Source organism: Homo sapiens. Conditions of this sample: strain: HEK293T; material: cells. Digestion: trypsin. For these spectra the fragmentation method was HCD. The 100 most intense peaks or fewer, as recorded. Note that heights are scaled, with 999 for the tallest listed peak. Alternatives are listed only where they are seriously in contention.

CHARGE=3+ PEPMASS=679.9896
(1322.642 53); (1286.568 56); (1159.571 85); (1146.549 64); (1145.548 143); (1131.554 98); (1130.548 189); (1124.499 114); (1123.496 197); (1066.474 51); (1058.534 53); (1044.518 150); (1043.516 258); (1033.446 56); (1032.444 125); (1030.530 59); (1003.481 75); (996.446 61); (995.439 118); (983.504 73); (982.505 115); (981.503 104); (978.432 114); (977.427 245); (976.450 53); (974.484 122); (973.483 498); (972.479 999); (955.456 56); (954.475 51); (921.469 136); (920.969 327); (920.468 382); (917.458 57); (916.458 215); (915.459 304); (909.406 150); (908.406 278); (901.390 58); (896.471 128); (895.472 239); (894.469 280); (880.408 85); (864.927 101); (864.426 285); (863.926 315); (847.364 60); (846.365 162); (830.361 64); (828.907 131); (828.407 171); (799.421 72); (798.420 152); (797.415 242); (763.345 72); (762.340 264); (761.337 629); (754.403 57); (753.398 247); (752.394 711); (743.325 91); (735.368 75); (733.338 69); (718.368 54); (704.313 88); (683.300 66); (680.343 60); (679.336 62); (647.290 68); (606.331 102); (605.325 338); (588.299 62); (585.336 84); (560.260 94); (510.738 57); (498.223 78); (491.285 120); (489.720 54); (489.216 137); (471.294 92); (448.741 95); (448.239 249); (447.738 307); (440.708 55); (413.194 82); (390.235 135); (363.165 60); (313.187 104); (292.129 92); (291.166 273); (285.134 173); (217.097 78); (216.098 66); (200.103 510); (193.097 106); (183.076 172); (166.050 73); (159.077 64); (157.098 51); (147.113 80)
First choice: FHGAFSGGFSAGYFNTVGSK
Reliability: near certain, 99%
PTMs: none
Elemental formula: C95H128N24O27
Theoretical neutral mass: 2036.9381 Da
Source protein: G patch domain-containing protein 1 (GPATCH1, Q9BRR8)
Species: Homo sapiens
Observed mass: 2036.947 Da
Order not shown by the fragments: F1-H2, G3-A4, G18-S19
Fragment annotation: 972.479 [y9]; 752.394 [y7]; 761.337 [b8]; 973.483 [y9 isotope]; 605.325 [y6]; 915.459 [y8]; 908.406 [b9]; 291.166 [y3]; 762.340 [b8 isotope]; 1043.516 [y10]; 753.398 [y7 isotope]; 977.427 [b10-H2O]; 916.458 [y8 isotope]; 1123.496 [b12]; 1130.548 [y11]; 285.134 [b2]; 1044.518 [y10 isotope]; 909.406 [b9 isotope]; 489.216 [b10-H2O^2]; 390.235 [y4]; 974.484 [y9 2nd isotope]; 491.285 [y5]; 995.439 [b10]; 1124.499 [b12 isotope]; 978.432 [b10-H2O isotope]; 606.331 [y6 isotope]; 1131.554 [y11 isotope]; 560.260 [b5]; 292.129 [internal FSG]; 743.325 [b8-H2O]; 704.313 [b7]; 880.408 [a9]; 413.194 [b4]; 147.113 [y1]; 498.223 [b10^2]; 735.368 [y7-NH3]; 763.345 [b8 2nd isotope]; 733.338 [a8]; 647.290 [b6]; 216.098 [internal NT]; 159.077 [internal SA]; 588.299 [y6-NH3]; 996.446 [b10 isotope]; 363.165 [internal FNT]; 754.403 [y7 2nd isotope]; 917.458 [y8 2nd isotope]; 1286.568 [b13]; 955.456 [y9-NH3]; 489.720 [b10-H2O^2 isotope]; 157.098 [internal VG]; 954.475 [y9-H2O]; 1066.474 [b11]